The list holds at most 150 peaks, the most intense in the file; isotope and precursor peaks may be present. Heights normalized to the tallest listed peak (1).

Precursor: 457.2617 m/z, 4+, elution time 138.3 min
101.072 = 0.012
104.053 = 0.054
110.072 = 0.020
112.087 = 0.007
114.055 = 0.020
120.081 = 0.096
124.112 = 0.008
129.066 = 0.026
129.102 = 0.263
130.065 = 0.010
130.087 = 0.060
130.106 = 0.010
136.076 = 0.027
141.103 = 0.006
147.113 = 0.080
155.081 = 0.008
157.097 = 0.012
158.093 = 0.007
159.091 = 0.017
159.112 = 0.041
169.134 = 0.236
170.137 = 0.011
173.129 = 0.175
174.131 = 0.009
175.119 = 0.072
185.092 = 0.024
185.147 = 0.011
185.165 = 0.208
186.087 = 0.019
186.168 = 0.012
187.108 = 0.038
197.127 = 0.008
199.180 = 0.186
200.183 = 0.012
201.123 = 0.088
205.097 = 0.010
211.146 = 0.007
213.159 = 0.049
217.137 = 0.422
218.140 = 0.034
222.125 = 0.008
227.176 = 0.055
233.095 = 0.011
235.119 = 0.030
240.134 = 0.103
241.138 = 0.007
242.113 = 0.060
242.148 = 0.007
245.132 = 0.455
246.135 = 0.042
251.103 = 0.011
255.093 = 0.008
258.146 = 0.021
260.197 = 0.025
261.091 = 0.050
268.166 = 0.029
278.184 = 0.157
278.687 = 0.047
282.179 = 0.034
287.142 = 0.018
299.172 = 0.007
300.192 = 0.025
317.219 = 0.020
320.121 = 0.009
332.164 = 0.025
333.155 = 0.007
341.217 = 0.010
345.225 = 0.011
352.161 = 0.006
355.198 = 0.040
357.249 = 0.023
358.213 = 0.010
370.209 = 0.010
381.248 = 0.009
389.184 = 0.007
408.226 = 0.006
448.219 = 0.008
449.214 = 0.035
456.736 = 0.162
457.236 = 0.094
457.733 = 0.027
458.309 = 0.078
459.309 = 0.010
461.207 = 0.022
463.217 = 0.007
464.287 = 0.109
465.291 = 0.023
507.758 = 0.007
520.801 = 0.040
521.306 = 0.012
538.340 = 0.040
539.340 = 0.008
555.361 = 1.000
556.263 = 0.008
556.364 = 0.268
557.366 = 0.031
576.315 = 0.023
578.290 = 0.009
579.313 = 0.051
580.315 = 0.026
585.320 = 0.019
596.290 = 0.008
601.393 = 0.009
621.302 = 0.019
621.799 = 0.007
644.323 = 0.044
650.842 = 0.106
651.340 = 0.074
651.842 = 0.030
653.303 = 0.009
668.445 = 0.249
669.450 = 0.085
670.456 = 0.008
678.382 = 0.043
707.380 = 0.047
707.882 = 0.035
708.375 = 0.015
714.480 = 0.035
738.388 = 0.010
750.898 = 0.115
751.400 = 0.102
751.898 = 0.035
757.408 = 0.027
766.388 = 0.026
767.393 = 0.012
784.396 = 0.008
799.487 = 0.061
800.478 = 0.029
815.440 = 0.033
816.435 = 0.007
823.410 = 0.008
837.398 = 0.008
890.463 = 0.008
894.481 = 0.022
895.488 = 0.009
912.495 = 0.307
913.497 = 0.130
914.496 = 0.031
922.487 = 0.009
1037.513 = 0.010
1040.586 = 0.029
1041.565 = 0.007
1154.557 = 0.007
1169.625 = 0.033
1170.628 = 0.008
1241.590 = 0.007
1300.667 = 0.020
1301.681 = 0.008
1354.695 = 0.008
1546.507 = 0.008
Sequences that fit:
#1 ILVSLMEKPHVDFGLK 0.99
Formula: C85H140N20O22S | Matched intensity: 33% | Cleavages seen: 14 of 15 | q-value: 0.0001 | Measured neutral mass: 1825.018 Da | Order not fixed by the main ion series: none
Annotation:
- 104.05: imm. M
- 110.07: imm. H
- 120.08: imm. F
- 129.10: y(1)-H2O
- 130.09: y(1)-NH3
- 130.11: y(1)-H2O M+1
- 147.11: y(1)
- 159.11: y(3)++
- 199.18: a(2)
- 200.18: a(2) M+1
- 227.18: b(2)
- 260.20: y(2)
- 300.19: y(3)-NH3
- 317.22: y(3)
- 332.16: int SLM
- 352.16: int HVD
- 355.20: int EKP
- 389.18: int MEK
- 408.23: y(7)++
- 449.21: int PHVD
- 461.21: int SLME
- 464.29: y(4)
- 465.29: y(4) M+1
- 520.80: y(9)++
- 521.31: y(9)++ M+1
- 576.32: y(10)-H2O++
- 579.31: y(5)
- 580.32: y(5) M+1
- 585.32: y(10)++
- 650.84: y(11)++
- 651.34: y(11)++ M+1
- 651.84: y(11)++ M+2
- 653.30: int PHVDFG
- 678.38: y(6)
- 707.38: y(12)++
- 707.88: y(12)++ M+1
- 750.90: y(13)++
- 751.40: y(13)++ M+1
- 751.90: y(13)++ M+2
- 815.44: y(7)
- 894.48: y(8)-H2O
- 895.49: y(8)-H2O M+1
- 912.50: y(8)
- 913.50: y(8) M+1
- 914.50: y(8) M+2
- 1040.59: y(9)
- 1169.63: y(10)
- 1170.63: y(10) M+1
- 1300.67: y(11)
- 1301.68: y(11) M+1

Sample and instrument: The enzyme used for digestion was trypsin. MS/MS acquired on Q Exactive.